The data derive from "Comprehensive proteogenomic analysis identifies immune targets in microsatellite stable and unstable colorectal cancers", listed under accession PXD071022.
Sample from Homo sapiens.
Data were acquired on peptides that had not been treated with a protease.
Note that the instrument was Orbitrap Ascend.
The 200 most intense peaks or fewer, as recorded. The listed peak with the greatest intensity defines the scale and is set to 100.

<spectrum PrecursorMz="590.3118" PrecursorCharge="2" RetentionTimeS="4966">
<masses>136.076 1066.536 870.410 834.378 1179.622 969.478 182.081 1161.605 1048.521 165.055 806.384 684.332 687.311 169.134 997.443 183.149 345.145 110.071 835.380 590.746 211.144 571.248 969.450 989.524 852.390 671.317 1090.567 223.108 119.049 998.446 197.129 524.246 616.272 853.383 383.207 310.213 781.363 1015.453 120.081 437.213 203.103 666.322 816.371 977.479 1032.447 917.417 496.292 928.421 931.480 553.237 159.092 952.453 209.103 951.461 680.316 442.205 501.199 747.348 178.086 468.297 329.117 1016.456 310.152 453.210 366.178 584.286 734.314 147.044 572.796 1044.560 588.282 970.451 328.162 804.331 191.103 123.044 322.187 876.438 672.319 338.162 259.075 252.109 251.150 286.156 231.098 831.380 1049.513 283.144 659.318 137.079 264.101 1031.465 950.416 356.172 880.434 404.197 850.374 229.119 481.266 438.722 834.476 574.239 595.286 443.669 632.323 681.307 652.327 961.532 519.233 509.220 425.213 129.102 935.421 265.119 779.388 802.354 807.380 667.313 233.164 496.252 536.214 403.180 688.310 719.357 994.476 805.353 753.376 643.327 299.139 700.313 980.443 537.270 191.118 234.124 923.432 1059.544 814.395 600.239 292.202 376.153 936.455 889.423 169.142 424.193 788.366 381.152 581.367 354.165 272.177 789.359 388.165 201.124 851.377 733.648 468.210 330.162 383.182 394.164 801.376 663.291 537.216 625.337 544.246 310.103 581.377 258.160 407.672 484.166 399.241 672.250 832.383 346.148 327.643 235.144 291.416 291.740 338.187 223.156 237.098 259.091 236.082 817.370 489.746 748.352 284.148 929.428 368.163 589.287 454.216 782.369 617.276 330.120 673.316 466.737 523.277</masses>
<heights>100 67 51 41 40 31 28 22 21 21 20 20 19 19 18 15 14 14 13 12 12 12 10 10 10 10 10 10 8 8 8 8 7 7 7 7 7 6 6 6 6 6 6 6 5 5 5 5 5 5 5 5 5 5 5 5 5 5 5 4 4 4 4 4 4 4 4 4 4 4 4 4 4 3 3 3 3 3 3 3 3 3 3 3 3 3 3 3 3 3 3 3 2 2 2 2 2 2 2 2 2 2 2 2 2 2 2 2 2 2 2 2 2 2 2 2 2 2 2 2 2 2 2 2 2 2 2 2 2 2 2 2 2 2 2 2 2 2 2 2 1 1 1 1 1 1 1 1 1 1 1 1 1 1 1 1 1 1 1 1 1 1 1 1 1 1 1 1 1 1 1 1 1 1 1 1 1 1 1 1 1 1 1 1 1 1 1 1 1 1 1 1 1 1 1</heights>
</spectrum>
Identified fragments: 110.071 is H immonium | 159.092 is W immonium | 183.149 is a(2) | 191.103 is y(2) | 211.144 is b(2) | 292.202 is b(3)-H2O | 310.152 is y(3)-H2O | 310.213 is b(3) | 328.162 is y(3) | 381.152 is internal ENH | 383.207 is internal PVW | 399.241 is internal VWL | 424.193 is y(4)-H2O | 442.205 is y(4) | 468.297 is a(4) | 496.292 is b(4) | 537.270 is b(9)-NH3^2 | 553.237 is y(5)-H2O | 571.248 is y(5) | 625.337 is internal PVWLE | 666.322 is y(6)-H2O | 684.332 is y(6) | 853.383 is y(7)-NH3 | 870.410 is y(7) | 951.461 is y(8)-H2O | 952.453 is y(8)-NH3 | 961.532 is a(8) | 969.478 is y(8) | 989.524 is b(8) | 1048.521 is y(9)-H2O | 1066.536 is y(9) | 1090.567 is b(9) | 1179.622 is parent
Best match: LPVWLENHTA
Posterior probability: 99%
Calculated mass: 1178.6084 Da
Share of listed intensity explained: 35%
Bonds covered: 9 of 9
Species: Homo sapiens
Stretches of unproven order: none
Apparently also in the isolation window: YSDLHAFYY, charge 2, m/z 589.76; its peaks: 182.081 is y(1) | 345.145 is y(2) | 616.272 is b(5) | 687.311 is b(6) | 700.313 is y(5) | 834.378 is b(7) | 928.421 is y(7) | 997.443 is b(8) | 1015.453 is y(8)